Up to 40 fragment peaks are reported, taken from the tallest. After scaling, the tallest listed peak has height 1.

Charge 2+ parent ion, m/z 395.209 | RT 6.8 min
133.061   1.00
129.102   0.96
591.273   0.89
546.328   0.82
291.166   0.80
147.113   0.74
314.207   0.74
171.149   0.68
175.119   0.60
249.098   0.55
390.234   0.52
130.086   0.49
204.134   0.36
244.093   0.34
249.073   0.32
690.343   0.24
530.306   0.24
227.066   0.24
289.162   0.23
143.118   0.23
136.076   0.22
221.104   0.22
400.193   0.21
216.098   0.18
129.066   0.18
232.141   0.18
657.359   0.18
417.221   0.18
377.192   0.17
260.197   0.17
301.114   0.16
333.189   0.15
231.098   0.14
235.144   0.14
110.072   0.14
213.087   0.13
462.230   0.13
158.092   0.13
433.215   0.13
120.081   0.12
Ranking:
1) DQGVVSGK | confident, 99%
Modifications: none; Theoretical neutral mass: 788.4028 Da; Share of listed intensity explained: 41%; Measured neutral mass: 788.403 Da
Fragment ions: 129.102 (y1-H2O), 546.328 (y6), 291.166 (y3), 147.113 (y1), 390.234 (y4), 130.086 (y1-NH3), 204.134 (y2), 244.093 (b2), 227.066 (b2-NH3), 216.098 (a2), 657.359 (y7-NH3), 301.114 (b3)

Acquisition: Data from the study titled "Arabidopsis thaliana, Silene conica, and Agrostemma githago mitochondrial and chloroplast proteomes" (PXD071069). The sample: organism: Arabidopsis thaliana; strain: Col-0; material: purified chloroplasts from rosette leaves; time: about 9 weeks after sowing; medium: potting mix, short day (10 h light); extract: PreOmics iST lysis, S-trap tryptic digest. Protease used: trypsin. Spectra from Q Exactive HF, fragmentation method HCD.